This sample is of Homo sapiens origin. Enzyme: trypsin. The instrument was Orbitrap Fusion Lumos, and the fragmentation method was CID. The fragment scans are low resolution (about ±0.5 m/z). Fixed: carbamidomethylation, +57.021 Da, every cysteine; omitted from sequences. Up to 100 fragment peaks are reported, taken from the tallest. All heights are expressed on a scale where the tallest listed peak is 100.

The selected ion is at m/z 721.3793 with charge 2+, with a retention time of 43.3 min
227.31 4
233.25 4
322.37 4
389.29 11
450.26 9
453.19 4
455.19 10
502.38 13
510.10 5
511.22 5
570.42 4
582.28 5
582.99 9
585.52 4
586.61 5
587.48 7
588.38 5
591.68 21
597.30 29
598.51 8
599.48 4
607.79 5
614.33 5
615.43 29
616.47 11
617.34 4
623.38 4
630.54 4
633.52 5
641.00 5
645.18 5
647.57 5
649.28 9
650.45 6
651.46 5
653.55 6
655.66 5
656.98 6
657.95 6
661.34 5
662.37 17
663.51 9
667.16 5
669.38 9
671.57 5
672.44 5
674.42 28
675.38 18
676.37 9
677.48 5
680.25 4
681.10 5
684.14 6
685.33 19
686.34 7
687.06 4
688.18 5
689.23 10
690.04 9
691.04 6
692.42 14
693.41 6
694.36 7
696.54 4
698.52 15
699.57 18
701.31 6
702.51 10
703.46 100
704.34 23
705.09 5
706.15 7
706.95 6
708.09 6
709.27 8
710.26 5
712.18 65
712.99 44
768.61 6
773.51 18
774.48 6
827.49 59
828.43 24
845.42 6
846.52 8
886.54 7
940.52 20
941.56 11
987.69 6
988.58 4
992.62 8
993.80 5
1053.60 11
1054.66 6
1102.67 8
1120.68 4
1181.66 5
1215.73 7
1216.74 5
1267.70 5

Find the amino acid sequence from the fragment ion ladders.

The precursor m/z of 721.3793 at charge 2+ translates to a neutral mass of 1440.744 Da.

y ladder (C-terminus first), start = water + proton (19.018):
y 450.26: +431.24 = residues not identified by this step
y 597.30: +147.04 = F
y 827.49: +230.19 = a gap that fits D + D, or E + T, or M + V (order open)
y 940.52: +113.03 = L/I
y 1053.60: +113.08 = L/I
y 1181.66: +128.06 = K/Q
Mass difference, last y ion to MH+: 260.09 = a gap that fits E + M, or F + L/I, or L/I + M(+15.99), or P + Y (order open)

Reading from the N-terminal end, the b series starts at a proton (1.007):
b 389.29: +388.28 = residues not identified by this step
b 502.38: +113.09 = L/I
b 615.43: +113.05 = L/I
b 992.62: +377.19 = residues not identified by this step
b 1120.68: +128.06 = K/Q
b 1267.70: +147.02 = tentatively F, or M(+15.99)
Interval from the last b ion to the full peptide (MH+ less H2O): 156.04 = R

Result: <260.09>(K/Q)LL<230.19>F(K/Q)<147.02>R, incomplete where a mass is shown. L is written for L/I.

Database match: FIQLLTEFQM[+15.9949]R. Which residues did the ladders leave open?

260.09: FI, 260.152 by calculation
230.19: TE, 230.090 by calculation
147.02: M[+15.9949], 147.035 by calculation
Its calculated mass is 1440.744 Da, and the precursor gives 1440.744.

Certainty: 99%
Peak assignments: a2+ (233.25), b3+ (389.29), y3+ (450.26), b4+ (502.38), a5+ (587.48), y9++ (591.68), y4+ (597.30), b5+ (615.43), b5+ isotope (616.47), b6-H2O+ (698.52), prec-H2O++ (712.18), y6+ (827.49), y6+ isotope (828.43), y7+ (940.52), y7+ isotope (941.56), b8+ (992.62), b8+ isotope (993.80), y8+ (1053.60), y8+ isotope (1054.66), b9-H2O+ (1102.67), b9+ (1120.68), y9+ (1181.66), b10+ (1267.70)